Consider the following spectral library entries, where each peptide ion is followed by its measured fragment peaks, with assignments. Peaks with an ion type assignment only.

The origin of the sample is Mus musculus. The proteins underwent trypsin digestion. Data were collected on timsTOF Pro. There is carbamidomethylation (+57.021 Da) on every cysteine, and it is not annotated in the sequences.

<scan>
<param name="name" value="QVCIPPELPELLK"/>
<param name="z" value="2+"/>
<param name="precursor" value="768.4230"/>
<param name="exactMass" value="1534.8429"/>
<mass_to_charge>1035.597 388.160 483.236 841.507 1308.748 518.306 937.493 938.538</mass_to_charge>
<I>100 77 42 36 35 30 19 17</I>
<label>"y9" "b3" "b4-H2O" "y7" "y11" "y9^2+" "b8" "y8"</label>
</scan>
P(correct): 99%

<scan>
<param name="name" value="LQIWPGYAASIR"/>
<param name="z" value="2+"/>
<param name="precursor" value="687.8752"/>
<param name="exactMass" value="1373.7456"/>
<mass_to_charge>834.440 1020.522 1133.605 737.389 242.149 355.232 510.758 541.311 460.215 631.333 517.316 300.169 446.273 428.224 272.174 816.430</mass_to_charge>
<I>100 32 22 16 10 9 4 4 2 2 2 2 2 2 2 2</I>
<label>"y8" "y9" "y10" "y7" "b2" "b3" "y9^2+" "b4" "int PGYAA" "y11^2+" "y5" "int IW" "y4" "int QIW" "int IW-CO" "y8-H2O"</label>
</scan>
P(correct): 99%

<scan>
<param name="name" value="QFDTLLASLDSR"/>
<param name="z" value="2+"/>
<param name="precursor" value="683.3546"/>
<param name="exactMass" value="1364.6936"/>
<mass_to_charge>761.414 475.177 648.326 874.495 577.292 674.343 560.268 473.230 701.346 377.178 744.390 588.266 989.518 490.263 259.106 373.147 975.560 1237.660</mass_to_charge>
<I>100 55 47 35 22 18 16 15 14 12 11 10 10 9 9 8 8 7</I>
<label>"y7" "b4-NH3" "y6" "y8" "y5" "precursor-H2O^2+" "y5-NH3" "y4-NH3" "b6-NH3" "y3" "y7-NH3" "b5-NH3" "b9" "y4" "b2-NH3" "b3-H2O" "y9" "y11"</label>
</scan>
P(correct): 99%

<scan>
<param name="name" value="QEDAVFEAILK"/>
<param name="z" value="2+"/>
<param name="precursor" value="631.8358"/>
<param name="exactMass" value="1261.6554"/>
<mass_to_charge>720.426 1005.543 819.498 356.109 444.314 890.540 986.457 573.359 1134.605 348.153 427.147 447.222 376.188 801.338 525.228 819.356</mass_to_charge>
<I>100 62 41 32 27 22 14 14 12 10 9 9 8 8 6 6</I>
<label>"y6" "y9" "y7" "b3-NH3" "y4" "y8" "b9-NH3" "y5" "y10" "int FEA" "b4-NH3" "int AVFE" "int VFE" "b7-H2O" "b5-H2O" "b7"</label>
</scan>
P(correct): 99%